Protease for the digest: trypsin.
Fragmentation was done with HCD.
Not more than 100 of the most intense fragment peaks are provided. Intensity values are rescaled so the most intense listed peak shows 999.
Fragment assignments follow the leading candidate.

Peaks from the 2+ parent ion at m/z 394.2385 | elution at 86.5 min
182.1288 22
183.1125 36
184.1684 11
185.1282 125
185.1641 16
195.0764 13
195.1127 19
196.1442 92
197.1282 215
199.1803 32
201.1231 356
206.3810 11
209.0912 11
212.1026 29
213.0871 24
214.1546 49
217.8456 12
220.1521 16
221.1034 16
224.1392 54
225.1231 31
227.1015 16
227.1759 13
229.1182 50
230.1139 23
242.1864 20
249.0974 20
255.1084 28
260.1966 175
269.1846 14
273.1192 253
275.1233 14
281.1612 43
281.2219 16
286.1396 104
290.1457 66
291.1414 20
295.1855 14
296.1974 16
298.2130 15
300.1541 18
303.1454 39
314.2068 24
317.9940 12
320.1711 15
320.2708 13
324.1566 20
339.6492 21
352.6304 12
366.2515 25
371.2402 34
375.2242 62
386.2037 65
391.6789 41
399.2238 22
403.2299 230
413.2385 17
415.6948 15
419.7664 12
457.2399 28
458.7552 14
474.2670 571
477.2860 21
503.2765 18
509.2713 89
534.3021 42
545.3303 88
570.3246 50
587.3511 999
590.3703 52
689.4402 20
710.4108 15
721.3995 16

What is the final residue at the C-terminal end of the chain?
R, arginine.

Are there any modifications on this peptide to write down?
No, there is none to report.

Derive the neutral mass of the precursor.
It comes to 786.462 Da, via (m/z − 1.00728) × 2.

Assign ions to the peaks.
y2 = 290.15 | y3 = 403.23 | y4 = 474.27 | y5 = 587.35 | b2 = 201.12 | b3 = 314.21 | y2-NH3 = 273.12 | y3-NH3 = 386.20 | y4-NH3 = 457.24 | y5-NH3 = 570.32 | b2-H2O = 183.11 | b3-H2O = 296.20 | int(LA) = 185.13 | int(IL-CO) = 199.18 | int(IL) = 227.18 | int(ID) = 229.12 | int(ILA) = 298.21 | int(AID) = 300.15 | int(LAID) = 413.24

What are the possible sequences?
SILAIDR - probable

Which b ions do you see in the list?
b2 and b3.

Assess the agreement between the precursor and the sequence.
From the calculated m/z, 394.2373, an error of +3.2 ppm follows.